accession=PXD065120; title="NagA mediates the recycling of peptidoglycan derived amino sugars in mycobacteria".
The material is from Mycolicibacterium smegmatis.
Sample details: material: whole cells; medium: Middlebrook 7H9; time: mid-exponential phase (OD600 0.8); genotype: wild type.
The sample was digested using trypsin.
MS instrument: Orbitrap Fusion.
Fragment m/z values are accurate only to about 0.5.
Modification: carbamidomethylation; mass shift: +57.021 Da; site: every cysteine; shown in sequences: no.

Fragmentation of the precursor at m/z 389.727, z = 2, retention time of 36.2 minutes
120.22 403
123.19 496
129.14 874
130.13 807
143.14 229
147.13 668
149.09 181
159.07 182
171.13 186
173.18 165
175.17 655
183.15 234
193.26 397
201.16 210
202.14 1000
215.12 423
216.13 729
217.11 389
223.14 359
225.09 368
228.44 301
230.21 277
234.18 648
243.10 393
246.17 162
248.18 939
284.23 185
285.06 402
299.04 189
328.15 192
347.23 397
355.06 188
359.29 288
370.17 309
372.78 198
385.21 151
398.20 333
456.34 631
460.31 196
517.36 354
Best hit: NFGLVTK - confident
Modified residues: none
Calculated mass: 777.4385 Da
Share of listed intensity explained: 30%
Protein's organism: Mycolicibacterium smegmatis
Observed mass: 777.439 Da
Order taken from the database: N1-F2
Annotation: 147.13 [y1], 248.18 [y2], 347.23 [y3], 460.31 [y4], 517.36 [y5], 129.14 [y1-H2O], 230.21 [y2-H2O], 234.18 [a2], 120.22 [Imm-F]